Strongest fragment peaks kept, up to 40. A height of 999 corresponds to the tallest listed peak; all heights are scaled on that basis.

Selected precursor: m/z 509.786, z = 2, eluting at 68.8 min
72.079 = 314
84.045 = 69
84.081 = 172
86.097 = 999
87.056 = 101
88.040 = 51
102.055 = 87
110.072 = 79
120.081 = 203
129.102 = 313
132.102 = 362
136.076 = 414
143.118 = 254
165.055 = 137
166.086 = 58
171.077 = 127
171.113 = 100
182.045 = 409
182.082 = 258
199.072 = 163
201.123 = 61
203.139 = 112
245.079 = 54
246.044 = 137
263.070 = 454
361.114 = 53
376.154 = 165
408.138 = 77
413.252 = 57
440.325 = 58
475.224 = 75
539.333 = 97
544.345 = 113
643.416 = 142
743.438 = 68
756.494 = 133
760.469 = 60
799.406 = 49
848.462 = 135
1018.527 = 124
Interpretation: DM[+15.9949]LVKVNAL
Chance of being right: 99%
Elemental formula: C44H79N11O14S; Intensity explained: 51%; Bond coverage: 5 of 8; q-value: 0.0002; Organism: Homo sapiens
Identified fragments: imm(V) = 72.079, imm(K-NH3) = 84.081, imm(L/I) = 86.097, imm(N) = 87.056, a1 = 88.040, y1 = 132.102, b2-CH4SO = 199.072, y2 = 203.139, b2 = 263.070, b3 = 376.154, KVNA internal = 413.252, LVKV internal = 440.325, b4 = 475.224, y5 = 544.345, y6 = 643.416, y7 = 756.494, b7-NH3 = 799.406

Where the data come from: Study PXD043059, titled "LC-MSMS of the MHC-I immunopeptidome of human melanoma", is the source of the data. The material is from Homo sapiens. Sample details: extract: MHC class I immunoprecipitated peptides. Enzyme: none (no digestion step). Instrument = orbitrap.